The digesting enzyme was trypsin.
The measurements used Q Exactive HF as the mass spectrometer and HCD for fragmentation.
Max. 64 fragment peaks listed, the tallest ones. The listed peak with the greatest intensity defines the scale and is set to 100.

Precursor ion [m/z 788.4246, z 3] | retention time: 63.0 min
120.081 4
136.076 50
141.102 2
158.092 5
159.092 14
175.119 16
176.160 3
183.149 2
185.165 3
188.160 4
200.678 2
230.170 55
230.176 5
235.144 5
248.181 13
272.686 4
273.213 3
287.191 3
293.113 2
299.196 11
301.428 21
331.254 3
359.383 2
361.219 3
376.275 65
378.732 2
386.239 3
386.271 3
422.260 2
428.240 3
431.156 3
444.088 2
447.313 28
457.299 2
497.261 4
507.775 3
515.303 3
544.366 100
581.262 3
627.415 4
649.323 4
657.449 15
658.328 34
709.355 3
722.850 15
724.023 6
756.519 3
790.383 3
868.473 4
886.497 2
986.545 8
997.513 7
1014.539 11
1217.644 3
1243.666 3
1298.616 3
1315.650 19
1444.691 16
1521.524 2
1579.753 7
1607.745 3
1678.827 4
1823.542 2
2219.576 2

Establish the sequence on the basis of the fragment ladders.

The neutral mass calculated from the precursor m/z 788.4246 and charge 3+ is 2362.252 Da.

For the y series, read from the C-terminus and start from water plus a proton (19.018):
y1 376.275: +357.257 = K(+229.16)
y2 447.313: +71.038 = A
y3 544.366: +97.053 = P
y4 657.449: +113.083 = L/I
y5 756.519: +99.070 = V
The gap from the last y ion to the whole peptide (MH+) is 1606.74, which corresponds to residues left unassigned

The b-ion series, read from the N-terminus, with a start of 1.007 (one proton):
b1 386.271: +385.264 = R with the terminal +229.16
b3 627.415: +241.144 = a gap that could be L/I + Q
b 1014.539: +387.124 = residues left unassigned
b 1315.650: +301.111 = a gap that could be D + W
b 1444.691: +129.041 = E
b 1607.745: +163.054 = Y

Together the steps give (tmt)-R{241.144}{387.124}{301.111}EYVLPAK(tmt), with each open stretch written as its mass. L is written for L/I.

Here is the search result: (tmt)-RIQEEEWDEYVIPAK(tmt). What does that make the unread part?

Gap 241.144 -> IQ (241.143)
Gap 387.124 -> EEE (387.128)
Gap 301.111 -> WD (301.106)
The peptide's calculated mass is 2362.257 Da.

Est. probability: 99%
Annotated peaks: y3 at 544.366 | y1 at 376.275 | intact tag at 230.170 | immonium Y at 136.076 | b8^2 at 658.328 | y2 at 447.313 | b8 at 1315.650 | b9 at 1444.691 | y4 at 657.449 | b9^2 at 722.850 | immonium W at 159.092 | b6 at 1014.539 | a6 at 986.545 | a10 at 1579.753 | b6-NH3 at 997.513 | y3^2 at 272.686 | b5-NH3 at 868.473 | b8-H2O^2 at 649.323 | b3 at 627.415 | EWD internal at 431.156 | b8-NH3 at 1298.616 | b10 at 1607.745 | y5 at 756.519 | b1 at 386.271 | b6^2 at 507.775 | b4^2 at 378.732 | EY internal at 293.113